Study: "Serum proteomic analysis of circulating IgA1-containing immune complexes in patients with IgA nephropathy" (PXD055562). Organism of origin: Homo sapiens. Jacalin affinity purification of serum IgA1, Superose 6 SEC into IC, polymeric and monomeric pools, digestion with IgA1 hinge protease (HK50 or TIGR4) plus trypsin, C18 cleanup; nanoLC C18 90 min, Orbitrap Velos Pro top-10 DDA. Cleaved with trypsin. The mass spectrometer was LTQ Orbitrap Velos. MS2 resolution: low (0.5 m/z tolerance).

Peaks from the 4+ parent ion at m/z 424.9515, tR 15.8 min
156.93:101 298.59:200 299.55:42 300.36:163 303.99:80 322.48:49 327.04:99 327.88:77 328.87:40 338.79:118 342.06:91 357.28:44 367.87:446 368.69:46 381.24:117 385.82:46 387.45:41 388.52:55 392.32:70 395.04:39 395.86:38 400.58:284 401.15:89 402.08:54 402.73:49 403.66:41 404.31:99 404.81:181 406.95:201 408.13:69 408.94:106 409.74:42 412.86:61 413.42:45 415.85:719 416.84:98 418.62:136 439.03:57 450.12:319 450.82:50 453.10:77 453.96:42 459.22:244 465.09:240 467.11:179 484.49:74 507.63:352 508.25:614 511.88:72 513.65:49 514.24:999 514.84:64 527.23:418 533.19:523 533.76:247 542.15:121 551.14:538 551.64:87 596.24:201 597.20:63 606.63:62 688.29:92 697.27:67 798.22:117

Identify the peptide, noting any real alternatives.
1. VGFYESDVM[Oxidation]GRGHAR, probability 95%
2. VGFYESDVMGRGH[Oxidation]AR, probability 5%
Too few site-determining ions to place the modification firmly.

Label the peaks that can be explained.
156.93 [b(2)], 298.59 [y(5)²⁺ or b(5)²⁺], 303.99 [b(3)], 327.04 [y(6)²⁺], 367.87 [y(10)³⁺], 400.58 [y(7)²⁺], 450.12 [y(8)²⁺], 467.11 [b(4)], 507.63 [y(9)²⁺], 533.19 [y(14)³⁺], 542.15 [b(10)-H2O²⁺ or y(10)-H2O²⁺], 551.14 [y(10)²⁺ or b(10)²⁺], 596.24 [y(5) or b(5)], 688.29 [y(12)-H2O²⁺], 697.27 [y(12)²⁺], 798.22 [b(7)]

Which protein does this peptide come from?
Alpha-2-macroglobulin (A2M, P01023), residues 705 to 719.

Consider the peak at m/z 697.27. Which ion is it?
The peak at m/z 697.27 is y(12)²⁺: the last 12 residues (YESDVMGRGHAR), charge 2+.

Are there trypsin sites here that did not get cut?
Yes, 1; the enzyme did not cut after R11.